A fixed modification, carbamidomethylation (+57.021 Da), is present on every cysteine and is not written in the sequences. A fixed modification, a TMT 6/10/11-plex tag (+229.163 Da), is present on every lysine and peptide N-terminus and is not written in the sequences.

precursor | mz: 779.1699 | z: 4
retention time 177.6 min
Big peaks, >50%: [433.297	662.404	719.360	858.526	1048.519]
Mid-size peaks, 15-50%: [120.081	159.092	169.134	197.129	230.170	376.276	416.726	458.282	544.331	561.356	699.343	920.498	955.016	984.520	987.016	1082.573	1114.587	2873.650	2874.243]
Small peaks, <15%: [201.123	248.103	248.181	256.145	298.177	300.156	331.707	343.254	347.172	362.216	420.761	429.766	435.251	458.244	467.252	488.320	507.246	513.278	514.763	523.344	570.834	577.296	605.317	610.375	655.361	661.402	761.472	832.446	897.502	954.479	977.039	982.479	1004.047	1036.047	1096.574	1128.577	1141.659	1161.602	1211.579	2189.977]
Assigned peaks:
376.276,y1 +K
433.297,y2 +G
561.356,y3 +Q
662.404,y4 +T
331.707,y4(2+)
761.472,y5 +V
858.526,y6 +P
429.766,y6(2+)
1141.659,y8 +PW
920.498,y14(2+)
977.039,y15(2+) +L
343.254,b1 +I
458.282,b2 +D
605.317,b3 +M[Oxidation]
719.360,b4 +N
832.446,b5 +L
1048.519,b7 +TD
1161.602,b8 +L
987.016,b15(2+)
1128.577,b17(2+) +PW
544.331,y3-NH3
420.761,y6-H2O(2+)
655.361,b4-CH4SO
984.520,b7-CH4SO
169.134,int PV-CO
197.129,int PV
201.123,int VT
298.177,int PVT
300.156,int LGE
513.278,int LQRD
159.092,Imm-W
230.170,whole tag
Matches:
#1 IDM[Oxidation]NLTDLLGELQRDPWPVTQGK, 99%
Modifications: oxidation on M3 | Calculated mass: 3112.6633 Da | Explained intensity: 70% | Observed mass: 3112.650 Da | Residues whose order the peaks leave open: T6-D7, G10-D15, P16-W17

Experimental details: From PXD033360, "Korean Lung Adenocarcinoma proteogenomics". Sample organism: Homo sapiens. Conditions of this sample: material: lung tissue; clinical group: never-smoker lung adenocarcinoma without EGFR or ALK alteration; extract: tryptic peptides, high-pH reversed-phase fraction, global proteome; fraction: 8. Proteins were proteolysed with trypsin. Instrument: Q Exactive (fragmentation by HCD).